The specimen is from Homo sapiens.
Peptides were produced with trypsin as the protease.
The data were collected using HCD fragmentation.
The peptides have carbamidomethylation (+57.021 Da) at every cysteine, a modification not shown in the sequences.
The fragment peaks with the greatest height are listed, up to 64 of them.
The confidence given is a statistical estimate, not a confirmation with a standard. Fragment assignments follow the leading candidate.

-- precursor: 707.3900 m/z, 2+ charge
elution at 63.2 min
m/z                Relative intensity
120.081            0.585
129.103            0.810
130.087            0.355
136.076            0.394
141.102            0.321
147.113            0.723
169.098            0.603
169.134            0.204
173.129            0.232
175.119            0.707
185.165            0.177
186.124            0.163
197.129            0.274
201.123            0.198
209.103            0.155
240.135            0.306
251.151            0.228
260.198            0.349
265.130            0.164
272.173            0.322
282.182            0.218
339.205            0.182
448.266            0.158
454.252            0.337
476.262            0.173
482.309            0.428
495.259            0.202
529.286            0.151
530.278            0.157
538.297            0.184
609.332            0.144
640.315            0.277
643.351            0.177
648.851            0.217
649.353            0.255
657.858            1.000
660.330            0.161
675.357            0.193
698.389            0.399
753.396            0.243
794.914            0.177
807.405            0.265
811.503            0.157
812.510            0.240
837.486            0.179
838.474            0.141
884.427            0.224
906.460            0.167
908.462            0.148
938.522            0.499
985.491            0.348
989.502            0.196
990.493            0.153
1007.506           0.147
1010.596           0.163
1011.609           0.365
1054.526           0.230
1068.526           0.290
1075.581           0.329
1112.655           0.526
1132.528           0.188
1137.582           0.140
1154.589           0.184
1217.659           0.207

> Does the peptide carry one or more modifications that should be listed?
No.

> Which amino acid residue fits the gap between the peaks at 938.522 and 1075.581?
Measured gap 137.059 versus residue mass 137.059: a match to histidine (H).

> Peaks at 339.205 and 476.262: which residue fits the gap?
The interval measures 137.057 and matches histidine (H), residue mass 137.059.

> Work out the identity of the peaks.
147.113 -> y1, 260.198 -> y2, 938.522 -> y8, 1075.581 -> y9, 538.297 -> y9(2+), 1217.659 -> y11, 609.332 -> y11(2+), 657.858 -> y12(2+), 197.129 -> b2, 339.205 -> b4, 476.262 -> b5, 807.405 -> b8, 1154.589 -> b11, 129.103 -> y1-18, 130.087 -> y1-17, 529.286 -> y9-18(2+), 648.851 -> y12-18(2+), 989.502 -> b10-18, 495.259 -> b10-18(2+), 169.134 -> a2, 448.266 -> a5, 698.389 -> prec-18(2+), 141.102 -> int(PA-28), 169.098 -> int(PA), 173.129 -> int(VT-28), 201.123 -> int(VT), 209.103 -> int(AH), 240.135 -> int(PAA), 120.081 -> immonium F, 649.353 -> y12-18(2+) isotope

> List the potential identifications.
VPAAHTTEVTFLK - 99%

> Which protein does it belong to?
Protein cordon-bleu (COBL, O75128), residues 846 to 858.

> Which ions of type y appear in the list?
y1, y2, y8, y9, y11 and y12.

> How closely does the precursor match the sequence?
Calc. m/z 707.3905, error -0.6 ppm.

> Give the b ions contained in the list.
b2, b4, b5, b8 and b11.